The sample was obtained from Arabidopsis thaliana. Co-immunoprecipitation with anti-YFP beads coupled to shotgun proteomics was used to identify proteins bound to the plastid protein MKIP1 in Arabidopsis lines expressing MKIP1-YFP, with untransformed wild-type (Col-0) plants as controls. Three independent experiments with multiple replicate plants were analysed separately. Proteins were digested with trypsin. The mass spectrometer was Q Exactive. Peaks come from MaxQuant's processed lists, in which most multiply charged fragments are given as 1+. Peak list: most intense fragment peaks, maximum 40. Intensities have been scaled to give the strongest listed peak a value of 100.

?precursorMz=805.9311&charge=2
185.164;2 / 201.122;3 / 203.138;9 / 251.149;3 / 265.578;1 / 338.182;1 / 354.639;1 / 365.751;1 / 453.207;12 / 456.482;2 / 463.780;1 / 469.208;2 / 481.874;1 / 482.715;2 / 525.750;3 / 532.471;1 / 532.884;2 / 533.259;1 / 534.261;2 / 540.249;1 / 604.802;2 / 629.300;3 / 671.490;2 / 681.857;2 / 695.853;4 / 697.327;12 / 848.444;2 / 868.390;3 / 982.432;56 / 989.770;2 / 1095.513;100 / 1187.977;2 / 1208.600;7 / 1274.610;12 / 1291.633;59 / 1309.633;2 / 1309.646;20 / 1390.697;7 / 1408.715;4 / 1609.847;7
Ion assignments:
| m/z | ion |
|---|---|
| 201.122 | internal LS |
| 203.138 | y2 |
| 251.149 | b2 |
| 338.182 | b3 |
| 453.207 | b4 |
| 482.715 | b9-H2O++ |
| 604.802 | b11++ |
| 695.853 | b13-H2O++ |
| 697.327 | b6 |
| 868.390 | b8 |
| 982.432 | b9 |
| 1095.513 | b10 |
| 1208.600 | b11 |
| 1291.633 | b12-H2O |
| 1309.646 | b12 |
| 1390.697 | b13-H2O |
| 1408.715 | b13 |
Likeliest peptide: HLSDPFGNNLLTVIA
Estimated confidence: 99%
Molecular formula: C73H115N19O22 | Calculated monoisotopic mass: 1609.8464 Da | Precursor error: +0.8 ppm | Matched intensity: 85% | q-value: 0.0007 | Observed mass: 1609.848 Da | Termini: one end was not made by the enzyme | Order not shown by the fragments: H1-L2, P5-F6, G7-N8, I14-A15